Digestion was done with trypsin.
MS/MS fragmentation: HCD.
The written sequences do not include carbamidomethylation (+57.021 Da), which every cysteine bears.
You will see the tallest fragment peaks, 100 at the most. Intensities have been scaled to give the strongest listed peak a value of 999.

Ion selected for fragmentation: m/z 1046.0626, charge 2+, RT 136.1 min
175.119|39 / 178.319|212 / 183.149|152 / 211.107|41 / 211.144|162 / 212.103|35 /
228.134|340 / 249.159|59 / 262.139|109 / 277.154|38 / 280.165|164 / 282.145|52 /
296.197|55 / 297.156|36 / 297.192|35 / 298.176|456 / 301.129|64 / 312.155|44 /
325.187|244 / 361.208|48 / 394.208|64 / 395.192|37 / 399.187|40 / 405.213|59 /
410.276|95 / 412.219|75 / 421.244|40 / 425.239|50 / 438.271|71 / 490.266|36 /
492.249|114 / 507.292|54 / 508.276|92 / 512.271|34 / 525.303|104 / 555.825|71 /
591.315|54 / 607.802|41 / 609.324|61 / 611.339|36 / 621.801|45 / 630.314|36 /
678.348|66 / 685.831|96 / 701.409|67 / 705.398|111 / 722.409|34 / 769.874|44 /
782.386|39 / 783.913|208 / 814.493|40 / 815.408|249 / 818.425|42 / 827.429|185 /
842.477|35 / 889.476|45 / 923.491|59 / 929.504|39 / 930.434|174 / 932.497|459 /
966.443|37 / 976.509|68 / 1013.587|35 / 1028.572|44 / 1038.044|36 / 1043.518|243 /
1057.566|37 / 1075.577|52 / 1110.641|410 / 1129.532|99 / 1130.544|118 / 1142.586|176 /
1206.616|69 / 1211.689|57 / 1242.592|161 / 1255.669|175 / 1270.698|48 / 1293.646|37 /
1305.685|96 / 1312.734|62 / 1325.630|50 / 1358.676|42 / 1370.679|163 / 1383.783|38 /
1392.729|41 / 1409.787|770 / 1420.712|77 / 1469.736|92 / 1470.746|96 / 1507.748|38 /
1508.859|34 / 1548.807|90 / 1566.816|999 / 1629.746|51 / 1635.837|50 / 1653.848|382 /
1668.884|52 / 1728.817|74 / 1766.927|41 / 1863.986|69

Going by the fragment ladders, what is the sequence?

For the precursor at m/z 1046.0626 in charge state 2+, the neutral mass is 2090.111 Da.

y ions read from the C-terminal end; the starting point is water plus a proton (19.018):
y2 262.139: +243.121 = a gap that could be D + K, or R + S
y3 361.208: +99.069 = V
y4 492.249: +131.041 = M
y5 591.315: +99.066 = V
y6 678.348: +87.033 = S
y7 815.408: +137.060 = H
y8 930.434: +115.026 = D
y9 1043.518: +113.084 = L/I
y10 1142.586: +99.068 = V
y11 1255.669: +113.083 = L/I
y ion 1566.816: +311.147 = a gap (residues unknown)
y ion 1653.848: +87.032 = S
y ion 1766.927: +113.079 = L/I
y ion 1863.986: +97.059 = P
Going from the last y ion to the whole peptide (MH+): 227.13 = a gap that could be A + R, or L/I + N, or Q + V

b series | from N-terminus | start H+ (1.007):
b2 228.134: +227.127 = a gap that could be A + R, or L/I + N, or Q + V
b3 325.187: +97.053 = P
b4 438.271: +113.084 = L/I
b5 525.303: +87.032 = S

The steps fix [227.127]PLS[311.147]LVLDHSVMV[243.121], where a mass stands for residues that they leave open. Read L as L or I.

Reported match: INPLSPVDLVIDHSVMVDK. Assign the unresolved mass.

The gap of 227.127 is IN, calculated 227.127.
The gap of 311.147 is PVD, calculated 311.148.
The gap of 243.121 is DK, calculated 243.122.
Whole peptide: calculated 2090.108 Da, measured 2090.111.

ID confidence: 99%
Fragment matches: internal PL-28 183.149, b2-17 211.107, internal PL 211.144, internal NP 212.103, b2 228.134, y2 262.139, internal PLS-18 280.165, a3 297.192, internal PLS 298.176, internal PVD 312.155, b3 325.187, y3 361.208, internal SPVD 399.187, a4 410.276, internal NPLS 412.219, b4-17 421.244, internal PVDL 425.239, b4 438.271, y4 492.249, b5-18 507.292, b5-17 508.276, b5 525.303, y5 591.315, internal PLSPVD 609.324, y6 678.348, y14(2+) 783.913, y7 815.408, y15(2+) 827.429, y17-18(2+) 923.491, y8 930.434, y17(2+) 932.497, y9 1043.518, y10 1142.586, y11 1255.669, y14-18 1548.807, y14 1566.816, y15-18 1635.837, y15 1653.848, y16 1766.927, y17 1863.986
Probably co-isolated: YLQLCAEHNIQVCVPTTPAQIYHLLR (3+, m/z 1046.54): y1 175.119, b2 277.154, b3 405.213, y5 701.409, y6 814.493, y8 1013.587, y9 1110.641, y10 1211.689, b10 1242.592, y11 1312.734, y12 1409.787, y13 1508.859, b13 1629.746, y14 1668.884, b14 1728.817